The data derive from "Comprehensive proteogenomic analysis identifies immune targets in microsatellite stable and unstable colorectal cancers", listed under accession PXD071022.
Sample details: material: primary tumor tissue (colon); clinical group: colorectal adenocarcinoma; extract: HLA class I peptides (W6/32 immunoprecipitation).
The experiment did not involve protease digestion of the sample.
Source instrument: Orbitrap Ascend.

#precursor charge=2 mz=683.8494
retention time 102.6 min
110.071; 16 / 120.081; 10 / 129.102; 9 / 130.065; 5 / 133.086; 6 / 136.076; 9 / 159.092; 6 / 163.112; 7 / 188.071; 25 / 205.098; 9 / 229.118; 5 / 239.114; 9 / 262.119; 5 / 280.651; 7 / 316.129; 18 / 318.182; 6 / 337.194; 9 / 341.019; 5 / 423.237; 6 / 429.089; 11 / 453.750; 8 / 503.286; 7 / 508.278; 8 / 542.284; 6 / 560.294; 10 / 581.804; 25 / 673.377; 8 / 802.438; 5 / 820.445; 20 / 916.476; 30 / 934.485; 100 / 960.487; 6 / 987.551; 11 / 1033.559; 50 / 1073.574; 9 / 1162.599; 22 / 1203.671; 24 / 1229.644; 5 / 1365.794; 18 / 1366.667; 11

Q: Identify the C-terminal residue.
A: W, tryptophan.

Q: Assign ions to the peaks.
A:
y1 +W	205.098
y10	1229.644
b2 +HT	239.114
b4 +IA	423.237
b5 +H	560.294
b5^2	280.651
b6 +L	673.377
b6^2	337.194
b7 +F	820.445
b8 +N	934.485
b9 +V	1033.559
b10 +E	1162.599
b10^2	581.804
y2-H2O	316.129
b5-H2O	542.284
b7-H2O	802.438
b8-H2O	916.476
b9-H2O^2	508.278
internal-VE	229.118
internal-FN	262.119
H immonium	110.071
F immonium	120.081
W immonium	159.092

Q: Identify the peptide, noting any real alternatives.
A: HTIAHLFNVEW
Probability correct: 0.99

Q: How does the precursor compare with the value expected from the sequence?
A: That is an error of +0.9 ppm, since the calculated m/z is 683.8488.

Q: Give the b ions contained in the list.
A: b2, b4, b5, b6, b7, b8, b9 and b10.

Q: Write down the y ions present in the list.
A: y1 and y10.